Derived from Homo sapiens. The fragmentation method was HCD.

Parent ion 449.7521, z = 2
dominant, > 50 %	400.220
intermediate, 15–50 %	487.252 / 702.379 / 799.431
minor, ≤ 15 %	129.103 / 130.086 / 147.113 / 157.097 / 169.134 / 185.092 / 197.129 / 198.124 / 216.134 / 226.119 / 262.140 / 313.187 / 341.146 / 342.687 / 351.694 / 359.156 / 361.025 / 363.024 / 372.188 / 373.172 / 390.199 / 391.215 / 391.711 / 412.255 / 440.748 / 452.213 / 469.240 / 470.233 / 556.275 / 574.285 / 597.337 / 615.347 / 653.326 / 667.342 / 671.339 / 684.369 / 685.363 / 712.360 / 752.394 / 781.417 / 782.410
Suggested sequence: VPSKPQDK (confidence 0.99)
Formula: C39H67N11O13
Precursor mass error: -2.6 ppm
Cleavages seen: 7 of 7
Protein: Coiled-coil domain-containing protein 97 (CCDC97, Q96F63)
Organism: Homo sapiens
Neutral mass: 897.490 Da
Order not shown by the fragments: none
Peak assignments: y1 = 147.113, y2 = 262.140, y3 = 390.199, y4 = 487.252, y5 = 615.347, y6 = 702.379, y6^2 = 351.694, y7 = 799.431, y7^2 = 400.220, b2 = 197.129, b4 = 412.255, b7 = 752.394, y1-18 = 129.103, y1-17 = 130.086, y3-18 = 372.188, y3-17 = 373.172, y4-18 = 469.240, y5-18 = 597.337, y6-18 = 684.369, y6-18^2 = 342.687, y7-18 = 781.417, y7-17 = 782.410, y7-18^2 = 391.215, a2 = 169.134, parent-18^2 = 440.748, internal PS-28 = 157.097, internal PS = 185.092, internal PQ-28 = 198.124, internal SK = 216.134, internal PQ = 226.119, internal PSK = 313.187, internal PQD = 341.146, internal PSKPQD = 653.326